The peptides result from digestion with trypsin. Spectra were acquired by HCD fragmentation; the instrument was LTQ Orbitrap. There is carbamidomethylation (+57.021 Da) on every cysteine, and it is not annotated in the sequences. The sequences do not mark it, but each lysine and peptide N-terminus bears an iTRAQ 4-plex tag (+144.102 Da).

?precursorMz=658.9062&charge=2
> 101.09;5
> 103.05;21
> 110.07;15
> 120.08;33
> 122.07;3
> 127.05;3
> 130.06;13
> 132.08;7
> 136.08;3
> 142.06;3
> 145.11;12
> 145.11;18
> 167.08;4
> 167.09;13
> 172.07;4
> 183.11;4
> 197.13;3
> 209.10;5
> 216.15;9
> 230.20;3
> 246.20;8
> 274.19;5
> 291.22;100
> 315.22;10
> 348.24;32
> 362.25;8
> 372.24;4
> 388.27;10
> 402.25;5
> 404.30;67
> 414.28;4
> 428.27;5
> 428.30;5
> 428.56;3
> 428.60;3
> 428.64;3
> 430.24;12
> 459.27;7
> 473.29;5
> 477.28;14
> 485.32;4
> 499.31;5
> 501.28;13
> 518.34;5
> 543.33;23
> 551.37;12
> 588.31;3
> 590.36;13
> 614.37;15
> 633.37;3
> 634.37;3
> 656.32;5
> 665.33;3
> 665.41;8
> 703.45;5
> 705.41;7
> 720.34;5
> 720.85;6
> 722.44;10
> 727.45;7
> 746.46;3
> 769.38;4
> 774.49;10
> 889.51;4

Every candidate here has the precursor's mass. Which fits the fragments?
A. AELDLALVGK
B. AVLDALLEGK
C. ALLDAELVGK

Option B: AVLDALLEGK. In terms of matched b and y ions, the counts are 3 for A, 13 for B and 3 for C.

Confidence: high, 99%
Annotation:
y_1 +K	291.22
y_2 +G	348.24
y_3 +E	477.28
y_4 +L	590.36
y_5 +L	703.45
y_6 +A	774.49
y_7 +D	889.51
b_1 +A	216.15
b_2 +V	315.22
b_3 +L	428.30
b_4 +D	543.33
b_5 +A	614.37
b_6 +L	727.45
y_1-NH3	274.19
y_3-H2O	459.27